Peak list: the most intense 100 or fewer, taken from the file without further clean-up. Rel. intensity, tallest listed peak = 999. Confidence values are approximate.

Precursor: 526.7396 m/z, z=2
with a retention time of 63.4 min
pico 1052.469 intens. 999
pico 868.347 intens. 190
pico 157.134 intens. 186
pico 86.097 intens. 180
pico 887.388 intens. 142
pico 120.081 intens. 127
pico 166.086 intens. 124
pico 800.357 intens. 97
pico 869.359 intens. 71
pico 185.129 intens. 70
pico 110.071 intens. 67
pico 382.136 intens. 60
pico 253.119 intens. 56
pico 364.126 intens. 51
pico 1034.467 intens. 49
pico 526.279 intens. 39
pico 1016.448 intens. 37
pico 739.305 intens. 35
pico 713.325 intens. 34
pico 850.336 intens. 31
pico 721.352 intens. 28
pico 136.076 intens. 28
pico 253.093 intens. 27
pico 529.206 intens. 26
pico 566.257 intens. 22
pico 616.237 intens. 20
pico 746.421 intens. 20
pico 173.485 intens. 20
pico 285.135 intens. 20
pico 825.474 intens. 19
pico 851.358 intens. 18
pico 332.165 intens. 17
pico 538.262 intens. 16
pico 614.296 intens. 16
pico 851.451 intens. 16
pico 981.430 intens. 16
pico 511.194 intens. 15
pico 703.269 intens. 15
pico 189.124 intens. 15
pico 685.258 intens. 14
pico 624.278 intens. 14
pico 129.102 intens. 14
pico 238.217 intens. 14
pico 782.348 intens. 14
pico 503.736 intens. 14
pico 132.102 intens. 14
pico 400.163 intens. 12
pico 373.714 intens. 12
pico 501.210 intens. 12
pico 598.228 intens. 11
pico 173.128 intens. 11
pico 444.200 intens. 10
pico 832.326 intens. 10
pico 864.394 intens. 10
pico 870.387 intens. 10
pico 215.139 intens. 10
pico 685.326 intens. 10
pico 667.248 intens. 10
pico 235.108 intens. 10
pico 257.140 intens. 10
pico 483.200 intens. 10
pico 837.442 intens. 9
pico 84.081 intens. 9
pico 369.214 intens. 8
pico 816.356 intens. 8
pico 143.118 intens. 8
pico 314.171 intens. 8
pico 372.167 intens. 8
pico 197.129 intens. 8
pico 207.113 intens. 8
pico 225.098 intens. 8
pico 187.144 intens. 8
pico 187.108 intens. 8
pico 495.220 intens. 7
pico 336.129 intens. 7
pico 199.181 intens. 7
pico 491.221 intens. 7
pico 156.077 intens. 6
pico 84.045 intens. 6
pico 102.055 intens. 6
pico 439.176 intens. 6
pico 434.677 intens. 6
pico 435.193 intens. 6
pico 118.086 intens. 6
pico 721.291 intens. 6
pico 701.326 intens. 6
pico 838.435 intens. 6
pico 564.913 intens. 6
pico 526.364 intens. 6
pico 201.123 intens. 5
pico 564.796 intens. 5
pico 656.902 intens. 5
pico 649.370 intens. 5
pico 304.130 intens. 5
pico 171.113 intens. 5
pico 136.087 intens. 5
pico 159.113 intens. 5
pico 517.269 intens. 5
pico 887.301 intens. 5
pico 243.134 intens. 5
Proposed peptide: ALEDHFSSF (99%)
Mods: none
Molecular formula: C48H65N11O16
Explained intensity: 78%
Backbone bonds with an ion: 8 of 8
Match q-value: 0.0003
From protein: RNA-binding protein 3 (RBM3, P98179)
Position in protein: 21-29
Order taken from the database: none
Identified fragments:
- imm(E-H2O), 84.045
- imm(L/I), 86.097
- imm(E), 102.055
- imm(H), 110.071
- imm(F), 120.081
- a2, 157.134
- y1, 166.086
- b2, 185.129
- internal-LE-CO, 215.139
- internal-DH-CO, 225.098
- y2-H2O, 235.108
- internal-LE, 243.134
- internal-DH, 253.093
- y2, 253.119
- internal-HF-CO, 257.140
- internal-HF, 285.135
- b3, 314.171
- internal-EDH-H2O, 364.126
- internal-HFS, 372.167
- internal-EDH, 382.136
- internal-DHF, 400.163
- y7^2, 434.677
- b8-H2O^2, 435.193
- b8^2, 444.200
- y8^2, 491.221
- internal-LEDH, 495.220
- internal-EDHF, 529.206
- a5, 538.262
- b5, 566.257
- y5, 624.278
- a6, 685.326
- b6, 713.325
- y6-H2O, 721.291
- y6, 739.305
- b7-H2O, 782.348
- b7, 800.357
- y7-H2O, 850.336
- y7, 868.347
- b8, 887.388
- y8, 981.430
- prec, 1052.469

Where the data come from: The biological material was derived from Homo sapiens. The sample: run type: fraction series; strain: SK-N-MC expressing HLA-A*02:01; material: cells; health: Ewing sarcoma; treatment: untreated; extract: HLA class I peptides (bb7.2 immunoprecipitation); fraction: 1. Which protease was used? None; the peptides were measured undigested. Source instrument: Orbitrap Fusion.